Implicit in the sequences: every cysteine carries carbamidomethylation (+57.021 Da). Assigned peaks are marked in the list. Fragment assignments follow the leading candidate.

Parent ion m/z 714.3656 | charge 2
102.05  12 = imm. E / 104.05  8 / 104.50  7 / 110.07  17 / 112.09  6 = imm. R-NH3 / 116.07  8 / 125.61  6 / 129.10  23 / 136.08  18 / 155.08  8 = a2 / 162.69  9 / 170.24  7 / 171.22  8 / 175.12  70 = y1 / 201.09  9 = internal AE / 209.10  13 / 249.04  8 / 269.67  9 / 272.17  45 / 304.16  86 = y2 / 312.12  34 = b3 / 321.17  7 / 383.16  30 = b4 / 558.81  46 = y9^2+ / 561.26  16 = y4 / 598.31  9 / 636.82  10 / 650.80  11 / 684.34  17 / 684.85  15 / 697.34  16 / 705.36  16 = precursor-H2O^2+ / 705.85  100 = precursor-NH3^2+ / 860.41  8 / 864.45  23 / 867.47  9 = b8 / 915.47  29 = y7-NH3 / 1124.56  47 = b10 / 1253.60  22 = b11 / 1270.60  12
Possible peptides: {"[-17.0265]-QAEAISKRQEER": "90%"}
Mods: cyclisation to pyroglutamate on the N-terminus
Chemical formula: C58H98N20O22
Mass error: +0.1 ppm
Explained intensity: 63%
Cleavages seen: 5 of 11
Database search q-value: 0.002
Observed mass: 1426.717 Da

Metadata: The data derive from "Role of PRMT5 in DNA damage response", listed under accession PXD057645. Taxonomy: Homo sapiens. Digestion protease: trypsin. Acquired on Orbitrap Exploris 240 with HCD.